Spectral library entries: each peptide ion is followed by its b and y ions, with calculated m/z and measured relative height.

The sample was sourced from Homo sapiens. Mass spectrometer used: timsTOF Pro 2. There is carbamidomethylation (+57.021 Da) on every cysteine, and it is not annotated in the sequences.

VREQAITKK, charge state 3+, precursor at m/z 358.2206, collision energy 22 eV
    376.255	100 y3
    275.208	52 y2
    513.278	52 b4
    697.399	20 b6
    584.315	18 b5
    489.340	17 y4

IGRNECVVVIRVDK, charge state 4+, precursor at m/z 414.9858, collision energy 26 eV
    729.462	100 y6
    927.599	91 y8
    730.330	65 b6
    441.257	48 b4
    517.309	40 y4
    630.393	18 y5
    828.530	17 y7

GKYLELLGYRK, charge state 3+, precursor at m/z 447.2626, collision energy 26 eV
    523.299	100 y4
    375.237	59 y6^2
    591.314	45 b5
    577.832	41 y9^2
    878.509	34 y7
    636.383	27 y5
    749.467	24 y6
    704.398	17 b6
    462.271	6 b4
    466.277	6 y3

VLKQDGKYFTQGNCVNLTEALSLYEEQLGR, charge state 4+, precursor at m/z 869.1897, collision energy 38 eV
    894.432	100 y7
    602.326	82 y5
    820.398	79 b14^2
    868.447	79 y15^2
    1190.602	77 b21^2
    926.954	57 b16^2
    1007.516	57 y8
    1207.632	54 y10
    654.851	53 b11^2
    473.283	51 y4
    731.368	51 y6
    1565.264	49 b27^2
    983.496	47 b17^2
    232.140	46 y2
    1098.541	41 b19^2
    1501.234	39 b26^2
    641.362	34 b6
    584.340	31 b5
    869.933	31 b15^2
    1134.060	30 b20^2
    1234.118	30 b22^2
    447.719	29 y7^2
    1094.548	26 y9
    1034.020	15 b18^2
    604.320	13 y10^2
    1407.711	13 y12

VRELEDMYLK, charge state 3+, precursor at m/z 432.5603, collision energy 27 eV
    498.303	100 b4
    193.113	75 b3^2
    314.177	73 b5^2
    385.219	65 b3
    423.260	56 y3
    598.803	53 y9^2
    873.413	53 b7
    260.197	52 y2
    554.301	48 y4
    256.177	40 b2
    627.346	38 b5
    742.373	23 b6
    669.328	15 y5